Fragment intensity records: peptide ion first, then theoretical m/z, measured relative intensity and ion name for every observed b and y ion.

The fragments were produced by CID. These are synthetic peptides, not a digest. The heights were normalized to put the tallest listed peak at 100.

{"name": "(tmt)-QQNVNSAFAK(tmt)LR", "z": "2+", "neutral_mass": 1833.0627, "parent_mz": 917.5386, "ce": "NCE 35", "x": [288.203, 358.229, 486.287, 568.343, 600.330, 645.461, 674.899, 699.399, 716.498, 738.928, 773.941, 813.442, 830.483, 863.566, 900.474, 934.604, 971.511, 1021.636, 1118.579, 1135.678, 1189.616, 1234.747, 1348.790, 1476.848, 1546.874, 1659.958], "I": [3, 7, 10, 1, 10, 3, 5, 9, 6, 7, 13, 12, 26, 100, 25, 4, 2, 9, 13, 16, 10, 8, 13, 18, 7, 13], "annotation": ["y2", "b1", "b2", "y8^2", "b3", "y3", "y10^2", "b4", "y4", "y11^2", "b10^2", "b5", "b11^2", "y5", "b6", "y6", "b7", "y7", "b8", "y8", "b9", "y9", "y10", "y11", "b10", "b11"]}

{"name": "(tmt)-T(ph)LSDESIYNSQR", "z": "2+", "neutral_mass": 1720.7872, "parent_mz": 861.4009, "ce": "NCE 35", "x": [303.178, 390.210, 411.184, 504.252, 524.268, 611.300, 667.316, 726.327, 780.400, 867.432, 942.402, 996.474, 1055.486, 1111.501, 1198.533, 1218.549, 1311.618, 1332.592, 1547.683], "I": [3, 6, 18, 11, 4, 3, 27, 52, 14, 28, 2, 100, 4, 21, 37, 7, 50, 5, 2], "annotation": ["y2", "y3", "b1", "y4", "b2", "b3", "y5", "b4", "y6", "y7", "b6", "y8", "b7", "y9", "y10", "b8", "y11", "b9", "b11"]}

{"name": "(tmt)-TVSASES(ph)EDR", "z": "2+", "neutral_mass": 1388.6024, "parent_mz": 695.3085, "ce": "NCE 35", "x": [290.146, 331.218, 358.118, 401.634, 419.188, 430.286, 437.153, 480.669, 517.318, 530.203, 586.187, 588.355, 675.387, 715.229, 802.261, 804.430, 873.299, 960.331, 971.428, 1059.399, 1100.471, 1215.498], "I": [74, 10, 8, 17, 58, 33, 9, 13, 22, 32, 44, 55, 47, 4, 25, 57, 100, 24, 5, 13, 17, 51], "annotation": ["y2", "b1", "y5^2", "y6^2", "y3", "b2", "y7^2", "y8^2", "b3", "y9^2", "y4", "b4", "b5", "y5", "y6", "b6", "y7", "y8", "b7", "y9", "b8", "b9"]}

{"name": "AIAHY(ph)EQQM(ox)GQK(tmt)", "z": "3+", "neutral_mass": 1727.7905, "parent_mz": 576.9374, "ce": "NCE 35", "x": [185.128, 252.671, 281.182, 318.631, 354.699, 376.276, 393.224, 418.729, 447.181, 482.758, 504.334, 511.211, 547.279, 561.356, 584.728, 613.239, 636.254, 668.794, 677.268, 708.391, 737.323, 765.297, 772.842, 836.450, 893.355, 1021.414, 1168.449, 1225.471], "I": [1, 2, 3, 2, 29, 77, 2, 21, 10, 7, 25, 39, 12, 100, 16, 24, 4, 14, 50, 15, 4, 11, 9, 1, 23, 20, 1, 1], "annotation": ["b2", "y2^2", "y3^2", "b5^2", "y4^2", "y1", "b4", "y5^2", "b7^2", "y6^2", "y2", "b8^2", "y7^2", "y3", "b9^2", "b10^2", "b5", "y8^2", "b11^2", "y4", "y9^2", "b6", "y10^2", "y5", "b7", "b8", "b9", "b10"]}

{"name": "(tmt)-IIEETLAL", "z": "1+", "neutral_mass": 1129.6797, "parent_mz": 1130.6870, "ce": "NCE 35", "x": [343.254, 456.338, 585.381, 714.424, 788.440, 815.471, 928.555, 999.592], "I": [14, 27, 41, 64, 18, 95, 100, 95], "annotation": ["b1", "b2", "b3", "b4", "y7", "b5", "b6", "b7"]}

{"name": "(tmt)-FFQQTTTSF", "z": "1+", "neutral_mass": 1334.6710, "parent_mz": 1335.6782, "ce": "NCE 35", "x": [377.239, 524.307, 652.366, 684.320, 780.424, 812.378, 881.472, 982.520, 1083.567, 1170.599], "I": [10, 48, 83, 4, 100, 2, 73, 69, 73, 42], "annotation": ["b1", "b2", "b3", "y6", "b4", "y7", "b5", "b6", "b7", "b8"]}

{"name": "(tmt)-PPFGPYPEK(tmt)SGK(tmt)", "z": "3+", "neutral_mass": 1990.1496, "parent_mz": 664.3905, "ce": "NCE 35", "x": [188.642, 327.223, 376.276, 424.276, 433.297, 439.297, 503.818, 520.329, 552.345, 571.344, 628.366, 633.877, 682.403, 710.914, 725.418, 736.421, 779.937, 784.448, 808.448, 832.974, 877.587, 888.482, 1006.630, 1103.682, 1114.577, 1363.799, 1420.820, 1664.941], "I": [1, 2, 13, 2, 12, 64, 6, 22, 74, 13, 54, 11, 29, 39, 3, 9, 12, 14, 10, 100, 8, 19, 2, 13, 17, 3, 2, 6], "annotation": ["y1^2", "b1", "y1", "b2", "y2", "y4^2", "y5^2", "y3", "y6^2", "b3", "b4", "y7^2", "y8^2", "y9^2", "b5", "b9^2", "b10^2", "y10^2", "b11^2", "y11^2", "y4", "b6", "y5", "y6", "b8", "y8", "y9", "y11"]}